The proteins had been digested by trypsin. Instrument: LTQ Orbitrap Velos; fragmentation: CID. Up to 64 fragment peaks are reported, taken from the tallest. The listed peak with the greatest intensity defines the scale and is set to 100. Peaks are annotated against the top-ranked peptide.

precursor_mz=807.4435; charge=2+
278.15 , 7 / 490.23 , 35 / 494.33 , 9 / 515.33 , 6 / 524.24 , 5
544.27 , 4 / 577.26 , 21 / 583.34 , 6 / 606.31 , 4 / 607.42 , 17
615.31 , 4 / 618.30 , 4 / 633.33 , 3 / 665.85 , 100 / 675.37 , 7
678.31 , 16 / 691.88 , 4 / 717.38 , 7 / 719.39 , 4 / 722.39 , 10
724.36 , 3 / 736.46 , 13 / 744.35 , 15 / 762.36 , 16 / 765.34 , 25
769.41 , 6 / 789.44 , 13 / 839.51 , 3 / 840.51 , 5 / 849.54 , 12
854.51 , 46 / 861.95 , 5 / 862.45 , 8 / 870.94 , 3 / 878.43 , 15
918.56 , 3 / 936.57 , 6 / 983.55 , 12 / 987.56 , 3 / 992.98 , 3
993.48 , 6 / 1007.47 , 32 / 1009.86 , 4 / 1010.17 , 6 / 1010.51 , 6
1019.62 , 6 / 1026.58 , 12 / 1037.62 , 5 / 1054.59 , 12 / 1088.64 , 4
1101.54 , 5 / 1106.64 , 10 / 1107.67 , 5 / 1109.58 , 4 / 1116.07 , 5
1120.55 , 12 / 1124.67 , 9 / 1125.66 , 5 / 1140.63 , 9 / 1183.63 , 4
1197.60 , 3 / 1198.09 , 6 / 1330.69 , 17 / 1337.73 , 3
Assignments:
mz,ion
278.15,y2
490.23,y4
494.33,b5
577.26,y5
607.42,b6
665.85,y12²⁺
678.31,y6
722.39,y13²⁺
736.46,b7
765.34,y7
849.54,b8
878.43,y8
918.56,b9-H2O
936.57,b9
1007.47,y9
1019.62,b10-H2O
1037.62,b10
1106.64,b11-H2O
1120.55,y10
1330.69,y12
Assignment: LGLPLIEISTSPDMK
Confidence: confident, 99%
Formula: C72H124N16O23S; Precursor mass error: -1.3 ppm; Matched intensity: 55%; Bond coverage: 10 of 14